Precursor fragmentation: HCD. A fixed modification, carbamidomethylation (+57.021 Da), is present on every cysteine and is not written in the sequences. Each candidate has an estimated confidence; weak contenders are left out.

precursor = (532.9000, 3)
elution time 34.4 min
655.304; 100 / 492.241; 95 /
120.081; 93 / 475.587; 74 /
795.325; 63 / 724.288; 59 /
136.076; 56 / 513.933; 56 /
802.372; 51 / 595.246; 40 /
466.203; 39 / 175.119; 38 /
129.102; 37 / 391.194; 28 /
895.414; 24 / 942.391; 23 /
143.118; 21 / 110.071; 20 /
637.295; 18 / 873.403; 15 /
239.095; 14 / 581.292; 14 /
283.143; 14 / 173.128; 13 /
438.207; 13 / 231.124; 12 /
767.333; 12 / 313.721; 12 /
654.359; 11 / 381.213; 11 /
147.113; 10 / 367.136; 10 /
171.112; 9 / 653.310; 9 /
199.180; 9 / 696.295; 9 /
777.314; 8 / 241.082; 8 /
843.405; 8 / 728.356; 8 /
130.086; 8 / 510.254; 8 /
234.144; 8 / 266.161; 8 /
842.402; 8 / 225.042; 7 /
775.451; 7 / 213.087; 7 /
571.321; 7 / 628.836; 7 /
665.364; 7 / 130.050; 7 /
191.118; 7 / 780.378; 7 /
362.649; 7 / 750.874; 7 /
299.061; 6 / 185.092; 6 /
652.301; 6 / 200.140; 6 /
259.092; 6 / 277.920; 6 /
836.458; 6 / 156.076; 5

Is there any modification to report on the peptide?
No reportable modification.

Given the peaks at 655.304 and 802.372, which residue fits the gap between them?
Gap: 147.068 | Match: phenylalanine (F) | Residue mass: 147.068

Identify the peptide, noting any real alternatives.
HGDGVEEAFYTTDR
Assignment confidence: very likely, 90%

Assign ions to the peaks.
- immonium H, 110.071
- immonium F, 120.081
- immonium Y, 136.076
- y1, 175.119
- int EE-H2O, 241.082
- int EE, 259.092
- b7++, 362.649
- b4, 367.136
- y3, 391.194
- a5, 438.207
- b5, 466.203
- y4, 492.241
- b6, 595.246
- y5-H2O, 637.295
- y5, 655.304
- a7, 696.295
- b7, 724.288
- a8, 767.333
- b8-H2O, 777.314
- b8, 795.325
- y6, 802.372
- y7, 873.403
- b9, 942.391

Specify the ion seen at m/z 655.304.
Ion: y5. m/z: 655.304. Corresponds to the last 5 residues (YTTDR), charge 1+.

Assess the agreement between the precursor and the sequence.
Expected m/z 532.9023; deviation -4.4 ppm.

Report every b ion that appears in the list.
b4, b5, b6, b7, b8 and b9.

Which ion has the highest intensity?
The annotation at m/z 655.304 is y5, which stands for the last 5 residues (YTTDR), charge 1+.